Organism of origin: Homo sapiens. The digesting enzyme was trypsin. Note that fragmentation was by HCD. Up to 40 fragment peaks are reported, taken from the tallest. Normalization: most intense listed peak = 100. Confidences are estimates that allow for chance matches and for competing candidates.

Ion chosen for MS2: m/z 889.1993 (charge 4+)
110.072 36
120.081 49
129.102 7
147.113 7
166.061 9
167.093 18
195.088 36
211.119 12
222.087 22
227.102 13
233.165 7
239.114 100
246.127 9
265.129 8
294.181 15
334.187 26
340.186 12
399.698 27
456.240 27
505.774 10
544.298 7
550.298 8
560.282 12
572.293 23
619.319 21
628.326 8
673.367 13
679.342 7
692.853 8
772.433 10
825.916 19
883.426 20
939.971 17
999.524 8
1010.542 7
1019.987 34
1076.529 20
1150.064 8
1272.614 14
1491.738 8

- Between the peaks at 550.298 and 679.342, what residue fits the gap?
  It works out to 129.044, which fits glutamate (E) (residue mass 129.043).

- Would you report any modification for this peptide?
  The answer is yes: carbamidomethylation on C15 and carbamidomethylation on C18.

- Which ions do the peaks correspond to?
  147.113 is y1, 294.181 is y2, 550.298 is y4, 679.342 is y5, 825.916 is y13^2+, 883.426 is y14^2+, 939.971 is y15^2+, 1019.987 is y16^2+, 1076.529 is y17^2+, 1150.064 is y18^2+, 1272.614 is y21^2+, 1491.738 is y25^2+, 239.114 is b2, 572.293 is b5, 399.698 is b7^2+, 456.240 is b8^2+, 1010.542 is b9, 505.774 is b9^2+, 628.326 is b12^2+, 129.102 is y1-H2O, 619.319 is b12-H2O^2+, 692.853 is b13-H2O^2+, 211.119 is a2, 544.298 is a5, 227.102 is internal-PE, 334.187 is internal-HPV, 340.186 is internal-PEL, 560.282 is internal-PVHPE, 673.367 is internal-PVHPEL, 110.072 is immonium H, 120.081 is immonium F

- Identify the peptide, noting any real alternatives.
  THPVHPELVSGTFLC[Carbamidomethyl]LDC[Carbamidomethyl]QTVIRDVEQQFK
ID confidence: 0.90

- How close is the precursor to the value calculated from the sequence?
  theoretical_mz=889.1946; error=+5.3 ppm.

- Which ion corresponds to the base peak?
  The peak at m/z 239.114 is b2: the first 2 residues (TH), charge 1+.